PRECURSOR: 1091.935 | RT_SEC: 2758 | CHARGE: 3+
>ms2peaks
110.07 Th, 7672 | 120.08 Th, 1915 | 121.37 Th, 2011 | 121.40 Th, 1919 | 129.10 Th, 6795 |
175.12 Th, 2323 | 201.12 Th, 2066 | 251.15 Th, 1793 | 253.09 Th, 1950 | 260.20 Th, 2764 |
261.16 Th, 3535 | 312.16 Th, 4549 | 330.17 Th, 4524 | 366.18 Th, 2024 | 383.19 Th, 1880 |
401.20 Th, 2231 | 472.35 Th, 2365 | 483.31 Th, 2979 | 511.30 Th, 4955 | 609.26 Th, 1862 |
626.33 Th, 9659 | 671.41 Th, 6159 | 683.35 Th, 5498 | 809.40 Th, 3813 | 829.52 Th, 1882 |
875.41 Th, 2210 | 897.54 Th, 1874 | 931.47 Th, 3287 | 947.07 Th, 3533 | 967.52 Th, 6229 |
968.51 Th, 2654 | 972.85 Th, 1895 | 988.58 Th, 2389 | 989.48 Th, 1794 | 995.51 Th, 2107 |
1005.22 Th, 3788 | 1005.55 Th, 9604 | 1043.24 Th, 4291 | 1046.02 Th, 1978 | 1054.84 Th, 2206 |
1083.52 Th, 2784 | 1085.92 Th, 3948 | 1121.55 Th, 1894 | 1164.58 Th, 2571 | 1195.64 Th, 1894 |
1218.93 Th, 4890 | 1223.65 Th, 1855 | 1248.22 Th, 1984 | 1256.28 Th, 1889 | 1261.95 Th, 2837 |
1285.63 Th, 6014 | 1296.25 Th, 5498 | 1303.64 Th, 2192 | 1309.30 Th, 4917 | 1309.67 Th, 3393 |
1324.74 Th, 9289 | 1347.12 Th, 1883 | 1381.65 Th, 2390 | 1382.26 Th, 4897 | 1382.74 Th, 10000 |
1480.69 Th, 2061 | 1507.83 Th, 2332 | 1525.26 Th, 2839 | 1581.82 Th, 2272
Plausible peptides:
1. FLLHDGPPFANGDVHMGTALNKILKDLVLK, 90%
Elemental formula: C151H241N39O40S | Theoretical neutral mass: 3272.7744 Da | Bonds covered: 12 of 29 | Source protein: Isoleucine--tRNA ligase (ileS, B2UM84) | Taxon: Akkermansia muciniphila | Neutral mass: 3272.783 Da | Residues the ladder does not order: F1-L2, P7-D13, M16-A19, N21-D26, L27-V28, L29-K30
Fragment matches: 626.33 = b5 | 1005.55 = y28(3+) iso1 | 1324.74 = y25(2+) | 110.07 = imm. H | 129.10 = y1-H2O | 967.52 = y27(3+) | 683.35 = b6 | 1296.25 = y24(2+) | 511.30 = b4 | 1382.26 = y26(2+) | 1085.92 = p-H2O(3+) | 809.40 = b15(2+) | 1005.22 = y28(3+) | 261.16 = b2 | 947.07 = y17(2+) | 483.31 = a4 | 260.20 = y2 | 1381.65 = b13 | 472.35 = y4 | 366.18 = int(LHD) | 1046.02 = b20(2+) | 120.08 = imm. F | 897.54 = y16(2+) | 989.48 = b19(2+)

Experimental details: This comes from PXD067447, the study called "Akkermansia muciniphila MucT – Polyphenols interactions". Sample origin: Akkermansia muciniphila ATCC BAA-835. The proteins underwent trypsin digestion. Fragmentation was carried out by HCD, with Orbitrap Exploris 480 as the instrument.